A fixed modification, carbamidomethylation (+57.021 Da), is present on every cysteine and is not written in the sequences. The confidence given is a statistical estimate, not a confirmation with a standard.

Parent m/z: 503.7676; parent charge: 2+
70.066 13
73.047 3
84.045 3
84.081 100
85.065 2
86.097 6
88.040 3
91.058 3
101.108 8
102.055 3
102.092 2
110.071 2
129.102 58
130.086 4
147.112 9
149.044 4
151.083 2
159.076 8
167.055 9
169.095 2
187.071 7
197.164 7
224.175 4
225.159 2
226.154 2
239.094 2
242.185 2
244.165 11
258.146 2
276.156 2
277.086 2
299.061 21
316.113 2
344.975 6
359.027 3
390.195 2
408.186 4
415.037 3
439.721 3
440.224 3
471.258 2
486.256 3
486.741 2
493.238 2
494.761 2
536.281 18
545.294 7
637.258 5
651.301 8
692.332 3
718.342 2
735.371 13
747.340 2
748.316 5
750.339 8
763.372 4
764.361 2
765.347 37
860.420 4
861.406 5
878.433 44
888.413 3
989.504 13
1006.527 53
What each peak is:
immonium P 70.066
immonium Q-NH3 84.045
immonium K-NH3 84.081
immonium L/I 86.097
a(1) 101.108
y(1)-H2O 129.102
y(1)-NH3 130.086
y(1) 147.112
b(2)-H2O 224.175
b(2)-NH3 225.159
y(2)-H2O 226.154
b(2) 242.185
y(2) 244.165
y(8)²⁺ 439.721
y(8)²⁺ 13C 440.224
b(4) 493.238
prec-H2O²⁺ 494.761
y(6) 651.301
b(6) 692.332
a(7) 735.371
y(7)-H2O 747.340
y(7)-NH3 748.316
b(7) 763.372
y(7) 765.347
b(8) 860.420
y(8)-NH3 861.406
y(8) 878.433
prec 1006.527
Possible identities:
1. KLNDAQAPK with a sodium ion in place of a proton (+21.982 Da) (unlocalised), fairly high, 90%
Protein's organism: Staphylococcus aureus
Neutral mass: 1005.521 Da

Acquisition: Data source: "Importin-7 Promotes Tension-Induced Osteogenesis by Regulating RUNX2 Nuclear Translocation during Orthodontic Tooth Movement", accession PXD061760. The biological source of the sample is Rattus norvegicus. The study asks how the nuclear transport receptor importin-7 (IPO7) promotes tension-induced osteogenesis during orthodontic tooth movement. Rat bone marrow mesenchymal stem cells (BMSCs) under cyclic tensile strain were lysed, IPO7 was immunoprecipitated with an IgG control, and the co-precipitated proteins were identified by LC-MS/MS. The sample: material: bone marrow mesenchymal stem cells (lysate); pull-down: IgG control; extract: immunoprecipitate. Proteins were digested with trypsin. Spectra from Q Exactive. The software merged each recognised isotope cluster into one peak at charge 1.